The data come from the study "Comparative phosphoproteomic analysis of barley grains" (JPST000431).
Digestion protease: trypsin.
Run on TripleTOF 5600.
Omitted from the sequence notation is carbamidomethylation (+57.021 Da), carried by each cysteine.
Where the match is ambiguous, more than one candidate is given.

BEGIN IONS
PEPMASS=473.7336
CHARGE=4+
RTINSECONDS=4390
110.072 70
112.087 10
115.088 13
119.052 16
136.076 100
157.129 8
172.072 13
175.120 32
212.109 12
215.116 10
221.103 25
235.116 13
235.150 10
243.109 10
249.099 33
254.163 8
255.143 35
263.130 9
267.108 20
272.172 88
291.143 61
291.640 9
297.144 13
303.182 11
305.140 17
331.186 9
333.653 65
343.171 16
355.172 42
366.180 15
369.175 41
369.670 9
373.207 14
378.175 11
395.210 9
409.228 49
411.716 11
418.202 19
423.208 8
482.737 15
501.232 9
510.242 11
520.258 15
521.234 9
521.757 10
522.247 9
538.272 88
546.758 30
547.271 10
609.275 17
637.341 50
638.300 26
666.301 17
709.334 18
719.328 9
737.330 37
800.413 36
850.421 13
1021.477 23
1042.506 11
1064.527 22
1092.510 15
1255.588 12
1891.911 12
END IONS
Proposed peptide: ADREHGALGGGAYVEHPR
P(correct): 99%
Monoisotopic mass: 1890.9085 Da | Precursor mass error: -1.7 ppm | Explained intensity: 74% | Bond coverage: 13 of 17 | Measured neutral mass: 1890.905 Da | Residues whose order the peaks leave open: A1-R3, E4-H5
Ion assignments:
* 175.12 = y1
* 272.17 = y2
* 409.23 = y3
* 538.27 = y4
* 637.34 = y5
* 800.41 = y6
* 1042.51 = y10
* 521.76 = y10++
* 343.17 = b3
* 609.28 = b5
* 305.14 = b5++
* 666.30 = b6
* 333.65 = b6++
* 737.33 = b7
* 369.18 = b7++
* 850.42 = b8
* 482.74 = b10++
* 1021.48 = b11
* 1092.51 = b12
* 546.76 = b12++
* 1255.59 = b13
* 254.16 = y2-H2O
* 255.14 = y2-NH3
* 520.26 = y4-H2O
* 719.33 = b7-H2O
* 638.30 = a6
* 709.33 = a7
* 1064.53 = a12
* 1891.91 = precursor
* 172.07 = internal-GGG
* 243.11 = internal-GGGA
* 249.10 = internal-EH-H2O
* 267.11 = internal-EH
* 366.18 = internal-VEH
* 423.21 = internal-REH
* 110.07 = imm H
* 112.09 = imm R-NH3
* 136.08 = imm Y